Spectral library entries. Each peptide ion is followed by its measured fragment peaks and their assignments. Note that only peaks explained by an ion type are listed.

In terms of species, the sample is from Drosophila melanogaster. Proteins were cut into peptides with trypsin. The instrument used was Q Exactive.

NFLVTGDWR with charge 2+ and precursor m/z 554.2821
120.081 (100.0) imm(F)
158.092 (3.6) y1-NH3
173.129 (12.1) internal VT-CO
175.119 (17.8) y1
201.123 (4.0) internal VT
234.123 (27.7) a2
262.119 (12.2) b2
361.197 (39.6) y2
375.201 (18.7) b3
533.245 (3.5) y4
634.297 (21.9) y5
730.348 (4.2) b7-NH3
733.363 (32.2) y6
846.449 (18.4) y7
Est. probability: 0.99

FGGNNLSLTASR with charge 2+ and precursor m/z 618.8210
120.081 (43.3) imm(F)
175.119 (31.5) y1
205.098 (6.0) b2
333.188 (5.1) y3
434.235 (30.9) y4
473.174 (4.1) b5-NH3
547.320 (22.0) y5
586.263 (5.2) b6-NH3
634.353 (100.0) y6
747.432 (30.8) y7
Est. probability: 0.99

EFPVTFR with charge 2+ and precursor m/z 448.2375
102.055 (6.8) a1
120.081 (47.8) imm(F)
169.134 (51.5) internal PV-CO
175.119 (26.7) y1
197.128 (15.4) internal PV
249.123 (66.8) a2
298.175 (4.6) internal PVT
310.181 (41.7) y5^2
322.186 (8.5) y2
406.209 (4.8) y3-NH3
423.236 (90.0) y3
522.305 (56.2) y4
601.346 (5.6) y5-H2O
619.356 (100.0) y5
Est. probability: 0.98